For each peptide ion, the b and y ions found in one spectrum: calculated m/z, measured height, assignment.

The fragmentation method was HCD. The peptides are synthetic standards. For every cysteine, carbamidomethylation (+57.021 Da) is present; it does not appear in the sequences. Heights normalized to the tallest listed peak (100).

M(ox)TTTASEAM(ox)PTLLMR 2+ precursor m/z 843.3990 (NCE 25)
175.119;9 "y_1",
249.090;47 "b_2",
306.159;14 "y_2",
350.138;11 "b_3",
419.243;20 "y_3",
451.186;6 "b_4",
522.223;12 "b_5",
532.328;7 "y_4",
609.255;4 "b_6",
633.375;3 "y_5",
668.834;5 "y_12²⁺",
719.357;5 "y_13²⁺",
730.428;100 "y_6",
738.297;3 "b_7",
809.335;9 "b_8",
877.463;35 "y_7",
948.501;47 "y_8",
956.370;11 "b_9",
1077.543;30 "y_9",
1154.470;2 "b_11",
1164.575;94 "y_10",
1235.612;52 "y_11",
1267.554;4 "b_12",
1336.660;44 "y_12",
1380.639;3 "b_13",
1437.708;25 "y_13",
1538.755;3 "y_14"

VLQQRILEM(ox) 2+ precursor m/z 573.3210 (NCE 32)
166.053;100 "y_1",
213.160;24 "b_2",
295.096;20 "y_2",
313.193;2 "b_5²⁺",
341.218;6 "b_3",
408.180;7 "y_3",
467.245;6 "y_7²⁺",
469.277;2 "b_4",
523.787;4 "y_8²⁺",
625.378;28 "b_5",
677.365;17 "y_5",
738.462;20 "b_6",
805.424;44 "y_6",
851.546;39 "b_7",
933.482;78 "y_7",
980.589;40 "b_8",
1046.566;11 "y_8"

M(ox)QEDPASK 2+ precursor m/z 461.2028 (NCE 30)
147.113;26 "y_1",
234.145;22 "y_2",
276.101;23 "b_2",
402.235;100 "y_4",
517.262;25 "y_5",
520.171;22 "b_4",
646.304;30 "y_6",
774.363;9 "y_7"

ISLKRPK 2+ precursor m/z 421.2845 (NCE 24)
147.113;3 "y_1",
201.123;17 "b_2",
244.166;8 "y_2",
264.684;1 "y_4²⁺",
321.227;25 "y_5²⁺",
348.232;1 "b_6²⁺",
364.742;100 "y_6²⁺",
400.267;9 "y_3",
528.362;23 "y_4",
598.404;4 "b_5",
641.446;30 "y_5",
728.478;32 "y_6"

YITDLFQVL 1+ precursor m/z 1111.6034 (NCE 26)
277.155;22 "b_2",
493.229;63 "b_4",
606.313;67 "b_5",
753.382;49 "b_6",
881.440;72 "b_7",
980.509;100 "b_8"